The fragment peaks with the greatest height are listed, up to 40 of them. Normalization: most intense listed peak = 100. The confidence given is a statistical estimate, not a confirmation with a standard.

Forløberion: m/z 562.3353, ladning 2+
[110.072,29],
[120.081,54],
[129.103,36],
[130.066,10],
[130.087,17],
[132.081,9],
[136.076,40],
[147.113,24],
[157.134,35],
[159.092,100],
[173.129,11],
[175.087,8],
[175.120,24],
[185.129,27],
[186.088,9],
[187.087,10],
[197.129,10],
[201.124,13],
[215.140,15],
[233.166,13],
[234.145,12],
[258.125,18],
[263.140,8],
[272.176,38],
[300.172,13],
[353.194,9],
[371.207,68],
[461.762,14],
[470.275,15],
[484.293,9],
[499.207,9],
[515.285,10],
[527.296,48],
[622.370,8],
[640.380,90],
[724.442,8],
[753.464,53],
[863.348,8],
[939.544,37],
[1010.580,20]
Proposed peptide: IAWILGVHSK (prob. 99%)
Modified residues: none; Calculated mass: 1122.6550 Da; Error: +1.0 ppm; Explained intensity: 73%; Backbone bonds with an ion: 9 of 9; Protein: E3 ubiquitin-protein ligase TRIM22 (TRIM22, Q8IYM9); Protein positions: 365-374; Residues whose order the peaks leave open: none
Interpreted peaks:
[110.072,29] (Imm-H),
[120.081,54] (?),
[129.103,36] (y1-H2O),
[130.066,10] (?),
[130.087,17] (y1-NH3),
[132.081,9] (?),
[136.076,40] (?),
[147.113,24] (y1),
[157.134,35] (a2),
[159.092,100] (Imm-W),
[173.129,11] (?),
[175.087,8] (?),
[175.120,24] (?),
[185.129,27] (b2),
[186.088,9] (?),
[187.087,10] (?),
[197.129,10] (?),
[201.124,13] (?),
[215.140,15] (?),
[233.166,13] (?),
[234.145,12] (y2),
[258.125,18] (internal AW),
[263.140,8] (?),
[272.176,38] (internal WI-CO),
[300.172,13] (internal WI),
[353.194,9] (y3-H2O),
[371.207,68] (b3),
[461.762,14] (y8-NH3++),
[470.275,15] (y4),
[484.293,9] (b4),
[499.207,9] (?),
[515.285,10] (?),
[527.296,48] (y5),
[622.370,8] (y6-H2O),
[640.380,90] (y6),
[724.442,8] (?),
[753.464,53] (b7),
[863.348,8] (?),
[939.544,37] (y8),
[1010.580,20] (y9)

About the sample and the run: Organism: Homo sapiens. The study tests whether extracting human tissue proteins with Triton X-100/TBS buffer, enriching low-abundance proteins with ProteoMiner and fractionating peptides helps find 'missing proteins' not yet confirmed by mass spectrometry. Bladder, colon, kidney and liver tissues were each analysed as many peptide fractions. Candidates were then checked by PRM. Experimental condition: material: bladder tissue; method: LC-MS/MS, Q Exactive HF. The protease here was trypsin. The spectra were recorded with HCD fragmentation.